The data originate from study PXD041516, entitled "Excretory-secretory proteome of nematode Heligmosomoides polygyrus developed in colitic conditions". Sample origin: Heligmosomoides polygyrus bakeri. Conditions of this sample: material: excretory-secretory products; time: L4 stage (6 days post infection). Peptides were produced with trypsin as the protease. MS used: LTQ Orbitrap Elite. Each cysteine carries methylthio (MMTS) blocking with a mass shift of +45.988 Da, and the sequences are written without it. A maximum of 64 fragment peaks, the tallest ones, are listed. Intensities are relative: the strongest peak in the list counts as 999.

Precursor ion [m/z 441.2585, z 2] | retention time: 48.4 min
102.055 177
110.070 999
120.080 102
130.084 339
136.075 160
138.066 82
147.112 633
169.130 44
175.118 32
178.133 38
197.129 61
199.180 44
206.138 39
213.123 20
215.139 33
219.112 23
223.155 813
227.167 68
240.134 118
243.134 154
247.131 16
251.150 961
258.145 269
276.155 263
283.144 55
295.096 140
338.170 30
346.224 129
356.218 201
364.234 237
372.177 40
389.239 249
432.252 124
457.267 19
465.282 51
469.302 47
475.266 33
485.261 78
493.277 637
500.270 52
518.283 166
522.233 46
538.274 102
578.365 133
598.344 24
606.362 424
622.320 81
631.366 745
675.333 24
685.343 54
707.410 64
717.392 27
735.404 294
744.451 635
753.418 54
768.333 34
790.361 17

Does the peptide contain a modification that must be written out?
No, there is none to report.

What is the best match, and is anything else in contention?
HLIELEK, firm

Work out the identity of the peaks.
  147.11 y1+ +K
  276.16 y2+ +E
  389.24 y3+ +L
  518.28 y4+ +E
  631.37 y5+ +I
  744.45 y6+ +L
  251.15 b2+ +HL
  364.23 b3+ +I
  493.28 b4+ +E
  606.36 b5+ +L
  735.40 b6+ +E
  258.15 y2-H2O+
  500.27 y4-H2O+
  346.22 b3-H2O+
  475.27 b4-H2O+
  717.39 b6-H2O+
  223.16 a2+
  465.28 a4+
  578.37 a5+
  707.41 a6+
  432.25 p-H2O++
  215.14 int(IE-CO)
  243.13 int(IE)
  356.22 int(LIE)
  372.18 int(ELE)
  469.30 int(LIEL)
  485.26 int(IELE)
  102.06 imm(E)
  110.07 imm(H)

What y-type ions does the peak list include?
y1, y2, y3, y4, y5 and y6.

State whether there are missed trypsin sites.
Zero.

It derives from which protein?
arginine kinase (HPBE_LOCUS20030, A0A183GCV2), residues 380 to 386 (not unique: other genes encoding it, 1).

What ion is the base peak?
The m/z 110.070 peak is imm(H), meaning the immonium ion of histidine.